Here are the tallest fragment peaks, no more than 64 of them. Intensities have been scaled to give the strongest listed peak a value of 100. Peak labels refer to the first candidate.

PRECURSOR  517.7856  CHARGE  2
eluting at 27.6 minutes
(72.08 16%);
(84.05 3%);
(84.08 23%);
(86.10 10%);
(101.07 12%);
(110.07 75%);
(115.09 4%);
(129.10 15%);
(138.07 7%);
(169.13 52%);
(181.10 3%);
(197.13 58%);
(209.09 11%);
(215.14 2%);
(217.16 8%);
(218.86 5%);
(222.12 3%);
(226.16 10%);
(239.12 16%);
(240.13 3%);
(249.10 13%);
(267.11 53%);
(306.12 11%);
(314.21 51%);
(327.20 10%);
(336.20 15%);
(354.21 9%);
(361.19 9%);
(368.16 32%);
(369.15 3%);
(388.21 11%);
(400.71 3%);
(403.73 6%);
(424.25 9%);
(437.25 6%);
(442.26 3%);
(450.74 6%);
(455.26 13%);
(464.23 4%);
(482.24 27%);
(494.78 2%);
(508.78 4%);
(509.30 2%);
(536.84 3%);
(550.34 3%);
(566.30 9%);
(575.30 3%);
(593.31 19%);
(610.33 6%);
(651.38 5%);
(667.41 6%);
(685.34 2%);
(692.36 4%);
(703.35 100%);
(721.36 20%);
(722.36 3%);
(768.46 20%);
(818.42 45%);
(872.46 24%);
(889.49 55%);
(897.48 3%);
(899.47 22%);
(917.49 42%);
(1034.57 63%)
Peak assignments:
217.16,y_2
314.21,y_3
442.26,y_4
667.41,y_6
768.46,y_7
267.11,b_2
368.16,b_3
593.31,b_5
721.36,b_6
361.19,b_6 2+
818.42,b_7
917.49,b_8
424.25,y_4-H2O
249.10,b_2-H2O
575.30,b_5-H2O
703.35,b_6-H2O
400.71,b_7-H2O 2+
450.74,b_8-NH3 2+
239.12,a_2
889.49,a_8
508.78,p-H2O 2+
1034.57,p
169.13,int. PV-CO
197.13,int. PV
226.16,int. PK
327.20,int. TPK
354.21,int. PKQ
455.26,int. TPKQ
550.34,int. PKQPV
72.08,immonium V
84.05,immonium E-H2O
84.08,immonium K-NH3
101.07,immonium Q
110.07,immonium H
Top candidate: HETPKQPVV, 0.99
Elemental formula: C46H75N13O14
Share of listed intensity explained: 79%
Organism: Homo sapiens

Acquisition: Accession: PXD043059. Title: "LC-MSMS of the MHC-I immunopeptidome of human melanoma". Derived from Homo sapiens. Recorded for this sample: extract: MHC class I immunoprecipitated peptides. Data were acquired on peptides that had not been treated with a protease. Acquisition was done on orbitrap.